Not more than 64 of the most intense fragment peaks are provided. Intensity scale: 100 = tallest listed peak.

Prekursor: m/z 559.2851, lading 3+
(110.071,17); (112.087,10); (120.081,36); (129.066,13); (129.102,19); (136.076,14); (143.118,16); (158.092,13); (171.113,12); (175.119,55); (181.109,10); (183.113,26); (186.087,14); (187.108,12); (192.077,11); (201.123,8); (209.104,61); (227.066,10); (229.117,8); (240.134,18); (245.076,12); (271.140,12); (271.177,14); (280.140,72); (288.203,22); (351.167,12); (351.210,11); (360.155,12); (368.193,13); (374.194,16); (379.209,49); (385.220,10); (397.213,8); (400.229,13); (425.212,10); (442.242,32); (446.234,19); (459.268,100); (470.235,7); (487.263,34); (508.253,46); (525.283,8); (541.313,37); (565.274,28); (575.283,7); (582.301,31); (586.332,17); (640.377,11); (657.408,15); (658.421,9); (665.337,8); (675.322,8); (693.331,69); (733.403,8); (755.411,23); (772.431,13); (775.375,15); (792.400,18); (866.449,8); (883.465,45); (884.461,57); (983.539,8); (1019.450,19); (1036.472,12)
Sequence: unidentified
Neutral mass: 1674.833 Da

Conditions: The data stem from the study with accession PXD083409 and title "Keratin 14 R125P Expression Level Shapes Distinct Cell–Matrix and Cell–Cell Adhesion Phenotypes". Sampled organism(s): Homo sapiens. Sample conditions: material: integrin adhesion complexes from keratinocytes; time: 72 h culture; extract: DTBP-crosslinked integrin adhesion complex isolation, in-gel trypsin digestion. Digested with trypsin. The spectra were recorded on Q Exactive HF.